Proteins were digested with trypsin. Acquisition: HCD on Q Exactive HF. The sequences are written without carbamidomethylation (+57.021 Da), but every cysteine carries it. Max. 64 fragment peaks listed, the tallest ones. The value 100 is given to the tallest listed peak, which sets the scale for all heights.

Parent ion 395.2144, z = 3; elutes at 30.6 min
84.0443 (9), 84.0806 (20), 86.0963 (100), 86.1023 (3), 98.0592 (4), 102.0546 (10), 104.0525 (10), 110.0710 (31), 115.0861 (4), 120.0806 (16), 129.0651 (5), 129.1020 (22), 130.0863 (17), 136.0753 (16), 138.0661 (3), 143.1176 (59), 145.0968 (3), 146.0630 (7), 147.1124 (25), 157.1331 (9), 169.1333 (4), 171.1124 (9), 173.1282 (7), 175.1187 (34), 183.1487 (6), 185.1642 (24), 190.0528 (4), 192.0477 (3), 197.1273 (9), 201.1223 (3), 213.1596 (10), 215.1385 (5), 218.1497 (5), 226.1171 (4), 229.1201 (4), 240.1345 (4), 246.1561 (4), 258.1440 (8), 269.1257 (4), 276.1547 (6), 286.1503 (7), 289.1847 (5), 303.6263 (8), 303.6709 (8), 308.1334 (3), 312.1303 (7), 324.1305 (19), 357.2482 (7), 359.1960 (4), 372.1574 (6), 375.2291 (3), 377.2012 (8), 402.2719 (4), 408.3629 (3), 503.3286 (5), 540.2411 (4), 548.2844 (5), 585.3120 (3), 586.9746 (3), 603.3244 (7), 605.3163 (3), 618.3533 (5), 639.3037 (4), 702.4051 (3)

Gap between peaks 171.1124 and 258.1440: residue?
The spacing comes out at 87.0316. That corresponds to serine (S), residue mass 87.0320.

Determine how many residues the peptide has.
11 residues long.

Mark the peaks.
- 84.0443: E-18 immonium
- 84.0806: K-17 immonium
- 86.0963: L/I immonium
- 102.0546: E immonium
- 110.0710: H immonium
- 129.1020: y1-18
- 130.0863: y1-17
- 143.1176: a2
- 147.1124: y1
- 171.1124: b2
- 173.1282: int. LS-28
- 201.1223: int. LS
- 240.1345: b3-18
- 258.1440: b3
- 276.1547: y2
- 312.1303: int. SSH
- 702.4051: y6

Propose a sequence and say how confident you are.
- GLSSHVEVVEK - 0.99

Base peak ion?
Ion: L/I immonium. m/z: 86.0963. Corresponds to the immonium ion of leucine or isoleucine.